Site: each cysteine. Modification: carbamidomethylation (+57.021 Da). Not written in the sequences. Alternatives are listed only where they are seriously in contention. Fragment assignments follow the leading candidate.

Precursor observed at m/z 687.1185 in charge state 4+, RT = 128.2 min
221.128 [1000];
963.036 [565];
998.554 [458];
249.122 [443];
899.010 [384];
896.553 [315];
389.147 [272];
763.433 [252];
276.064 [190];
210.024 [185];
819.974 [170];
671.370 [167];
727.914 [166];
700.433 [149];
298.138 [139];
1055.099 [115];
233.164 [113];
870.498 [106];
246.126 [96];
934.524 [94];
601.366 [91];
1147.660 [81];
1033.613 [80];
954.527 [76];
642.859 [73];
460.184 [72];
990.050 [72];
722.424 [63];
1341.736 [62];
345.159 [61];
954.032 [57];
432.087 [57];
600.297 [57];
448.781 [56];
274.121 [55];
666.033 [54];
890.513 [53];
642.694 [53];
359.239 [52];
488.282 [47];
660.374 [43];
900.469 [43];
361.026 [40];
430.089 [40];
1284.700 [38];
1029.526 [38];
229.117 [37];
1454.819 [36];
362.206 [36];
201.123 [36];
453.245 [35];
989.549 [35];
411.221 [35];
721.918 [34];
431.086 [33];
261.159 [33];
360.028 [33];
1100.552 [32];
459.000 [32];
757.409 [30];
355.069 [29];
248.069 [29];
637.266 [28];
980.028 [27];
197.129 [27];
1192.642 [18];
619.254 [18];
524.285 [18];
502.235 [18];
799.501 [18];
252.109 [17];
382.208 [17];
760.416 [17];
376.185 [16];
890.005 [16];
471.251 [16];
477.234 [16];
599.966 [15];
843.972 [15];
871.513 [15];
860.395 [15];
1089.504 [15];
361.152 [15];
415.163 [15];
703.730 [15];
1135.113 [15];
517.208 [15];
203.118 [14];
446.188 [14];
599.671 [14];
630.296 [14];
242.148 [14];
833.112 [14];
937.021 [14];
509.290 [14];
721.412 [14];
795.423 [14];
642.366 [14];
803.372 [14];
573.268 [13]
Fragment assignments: y3 +AIR 359.239; y4 +E 488.282; y5 +I 601.366; y6 +V 700.433; y7 +V 799.501; y8 +P 896.553; y8^2 448.781; y9 +H 1033.613; y10 +N 1147.660; y11^2 +H 642.859; y12 +G 1341.736; y12^2 671.370; y13 +L 1454.819; y13^2 727.914; y14^2 +A 763.433; y14^3 509.290; y15^2 +L 819.974; y16^2 +T 870.498; y17^2 +G 899.010; y17^3 599.671; y18^2 +A 934.524; y19^2 +G 963.036; y19^3 642.366; y20^2 +A 998.554; y20^3 666.033; y21^2 +L 1055.099; y21^3 703.730; y22^2 +C 1135.113; y23^3 +D 795.423; y24^3 +I 833.112; b2 +TF 249.122; b3 +I 362.206; b4 +D 477.234; b5 +C 637.266; y4-17 471.251; y17-18^2 890.005; y19-18^2 954.032; y19-17^2 954.527; y20-18^2 989.549; y20-17^2 990.050; b5-18 619.254; b7-18 803.372; b8-18 860.395; b11-18 1089.504; a2 221.128; int(PV) 197.129; int(ID-28) 201.123; int(ID) 229.117; int(FI-28) 233.164; int(LAG) 242.148; int(CL-28) 246.126; int(DC-28) 248.069; int(HN) 252.109; int(FI) 261.159; int(CL) 274.121; int(DC) 276.064; int(CLA) 345.159; int(FID) 376.185; int(IDC) 389.147; int(GHNH) 446.188; int(DCLA) 460.184; int(IDCL) 502.235
Best match: TFIDCLAGAGTLALGHNHPVVIEAIR
Conf.: almost certain, 99%
Molecular formula: C122H197N35O35S | Monoisotopic mass: 2744.4432 Da | Error: +0.6 ppm | Bonds covered: 22 of 25 | Source protein: L-2,4-diaminobutyrate:2-ketoglutarate 4-aminotransferase, PvdH (pvdH, Q9I168) | Protein positions: 68-93 | Species: Pseudomonas aeruginosa | Measured neutral mass: 2744.445 Da

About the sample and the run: The sample is from Pseudomonas aeruginosa PAO1. Cells lysed by sonication; protein precipitated with ammonium acetate in methanol, reduced, alkylated and digested with trypsin; nanoLC-MS/MS on an EASY-nLC 1000 with a Q Exactive Plus, label-free shotgun proteomics. Recorded for this sample: strain: PAO1; material: cell lysate; medium: iron-starvation medium. Proteolysis was carried out with trypsin.